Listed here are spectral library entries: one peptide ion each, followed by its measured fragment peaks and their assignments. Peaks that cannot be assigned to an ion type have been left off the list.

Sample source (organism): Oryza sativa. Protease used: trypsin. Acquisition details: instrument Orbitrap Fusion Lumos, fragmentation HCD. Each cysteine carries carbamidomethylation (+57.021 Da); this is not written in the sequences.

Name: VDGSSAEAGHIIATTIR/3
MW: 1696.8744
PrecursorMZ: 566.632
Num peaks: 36
110.07 11 H immonium
159.08 5 int(SA)
173.05 4 int(DG)
175.12 18 y1
187.11 39 a2
195.09 4 int(GH)
201.09 5 int(AE)
215.10 41 b2
242.08 7 int(DGS-H2O)
251.15 6 int(HI)
260.09 5 int(DGS)
266.12 8 int(AGH)
272.12 15 b3
288.12 7 int(SAE)
308.17 6 int(GHI)
389.25 7 y3
462.79 18 y8²⁺
490.30 19 y4
526.81 15 y10²⁺
561.34 48 y5
582.33 10 y11-H2O²⁺
591.33 9 y11²⁺
626.86 19 y12²⁺
670.37 25 y13²⁺
674.42 100 y6
713.89 9 y14²⁺
733.39 12 y15-H2O²⁺
742.40 49 y15²⁺
787.50 70 y7
790.91 13 y16-H2O²⁺
799.91 31 y16²⁺
924.56 33 y8
981.59 63 y9
1052.62 56 y10
1181.67 29 y11
1252.71 10 y12
ID confidence: 0.99